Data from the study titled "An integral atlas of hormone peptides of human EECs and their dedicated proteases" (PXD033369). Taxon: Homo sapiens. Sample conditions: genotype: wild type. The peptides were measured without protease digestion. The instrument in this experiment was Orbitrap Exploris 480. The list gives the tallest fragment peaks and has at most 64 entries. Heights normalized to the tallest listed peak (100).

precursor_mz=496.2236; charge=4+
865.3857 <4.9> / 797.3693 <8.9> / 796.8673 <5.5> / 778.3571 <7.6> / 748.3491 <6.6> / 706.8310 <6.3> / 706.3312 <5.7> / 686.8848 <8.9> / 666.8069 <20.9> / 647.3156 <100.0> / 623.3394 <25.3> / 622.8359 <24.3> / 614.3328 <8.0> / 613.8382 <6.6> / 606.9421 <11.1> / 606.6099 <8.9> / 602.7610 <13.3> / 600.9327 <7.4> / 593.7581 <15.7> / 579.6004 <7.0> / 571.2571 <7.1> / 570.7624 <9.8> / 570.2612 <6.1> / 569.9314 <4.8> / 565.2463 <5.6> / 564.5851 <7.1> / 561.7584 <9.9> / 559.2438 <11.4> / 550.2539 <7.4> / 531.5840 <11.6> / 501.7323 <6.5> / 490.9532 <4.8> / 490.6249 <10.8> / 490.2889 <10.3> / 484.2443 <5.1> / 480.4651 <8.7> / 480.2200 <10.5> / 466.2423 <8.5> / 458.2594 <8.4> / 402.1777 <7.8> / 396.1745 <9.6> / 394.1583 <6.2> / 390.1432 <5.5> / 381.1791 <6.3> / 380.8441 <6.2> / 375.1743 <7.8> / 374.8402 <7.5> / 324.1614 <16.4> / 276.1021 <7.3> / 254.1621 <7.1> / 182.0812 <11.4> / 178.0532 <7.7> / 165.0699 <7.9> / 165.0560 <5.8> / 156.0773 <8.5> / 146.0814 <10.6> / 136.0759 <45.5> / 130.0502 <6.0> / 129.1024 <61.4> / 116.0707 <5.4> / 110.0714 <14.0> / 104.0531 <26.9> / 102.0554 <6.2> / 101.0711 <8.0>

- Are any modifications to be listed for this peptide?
  Yes, the following: oxidation on M1.

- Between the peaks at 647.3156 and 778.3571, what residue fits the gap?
  The gap comes to 131.0415. The residue that fits is methionine (M), residue mass 131.0405.

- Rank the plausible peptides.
  M[Oxidation]QNPYSRHSSMPRPDY, confident, 99%

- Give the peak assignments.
  647.3156 = y(5), 136.0759 = Y immonium, 104.0531 = M immonium, 666.8069 = y(11)^2, 324.1614 = y(5)^2, 593.7581 = b(10)-H2O^2, 110.0714 = H immonium, 602.7610 = b(10)^2, 531.5840 = y(13)^3, 182.0812 = y(1), 559.2438 = b(9)^2, 480.2200 = precursor-CH4SO^4, 797.3693 = y(13)^2 13C, 466.2423 = PRPD internal, 101.0711 = Q immonium, 402.1777 = b(10)^3, 778.3571 = y(6), 550.2539 = y(4), 600.9327 = b(15)^3, 276.1021 = b(2), 254.1621 = PR internal, 748.3491 = y(12)^2, 394.1583 = y(3), 390.1432 = b(3), 796.8673 = y(13)^2, 865.3857 = y(7)

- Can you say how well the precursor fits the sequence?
  The mass error is +4.1 ppm, as the calculated m/z is 496.2215.

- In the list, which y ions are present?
  y1, y3, y4, y5, y6, y7, y11, y12 and y13.